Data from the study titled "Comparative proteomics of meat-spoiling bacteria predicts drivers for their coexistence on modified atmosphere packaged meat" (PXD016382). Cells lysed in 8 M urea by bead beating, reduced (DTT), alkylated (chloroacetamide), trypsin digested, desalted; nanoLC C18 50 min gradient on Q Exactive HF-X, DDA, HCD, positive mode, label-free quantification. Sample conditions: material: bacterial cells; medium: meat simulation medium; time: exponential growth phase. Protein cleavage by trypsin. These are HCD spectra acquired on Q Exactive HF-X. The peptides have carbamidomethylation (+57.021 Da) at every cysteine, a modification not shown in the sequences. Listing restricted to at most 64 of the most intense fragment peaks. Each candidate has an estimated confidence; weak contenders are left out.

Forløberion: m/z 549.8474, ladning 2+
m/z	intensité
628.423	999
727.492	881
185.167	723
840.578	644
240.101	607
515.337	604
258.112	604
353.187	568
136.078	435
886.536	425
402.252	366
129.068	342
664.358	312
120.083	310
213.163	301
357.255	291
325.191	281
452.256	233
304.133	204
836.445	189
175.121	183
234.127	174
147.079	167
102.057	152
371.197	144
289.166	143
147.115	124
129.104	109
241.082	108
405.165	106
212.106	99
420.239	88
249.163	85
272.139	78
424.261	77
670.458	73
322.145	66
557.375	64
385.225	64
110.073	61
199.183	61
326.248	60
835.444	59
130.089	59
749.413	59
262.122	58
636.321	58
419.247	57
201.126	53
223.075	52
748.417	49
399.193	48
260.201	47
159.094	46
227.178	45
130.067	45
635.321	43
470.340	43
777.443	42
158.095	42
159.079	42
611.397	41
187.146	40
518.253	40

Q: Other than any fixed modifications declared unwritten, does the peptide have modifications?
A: No modification to report.

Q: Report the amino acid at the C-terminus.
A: K (lysine).

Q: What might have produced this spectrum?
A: VISEISLPIK
Probability: 90%

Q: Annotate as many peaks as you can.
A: 147.12: y1+ +K, 260.20: y2+ +I, 357.26: y3+ +P, 470.34: y4+ +L, 557.38: y5+ +S, 670.46: y6+ +I, 886.54: y8+ +SE, 213.16: b2+ +VI, 129.10: y1-H2O+, 130.09: y1-NH3+, 185.17: a2+, 102.06: Imm-E
Apparently also in the isolation window: EQIVLLLNR (2+, m/z 549.34): 175.12: y1+, 258.11: b2+, 289.17: y2+, 371.20: b3+, 402.25: y3+, 515.34: y4+, 628.42: y5+, 727.49: y6+, 840.58: y7+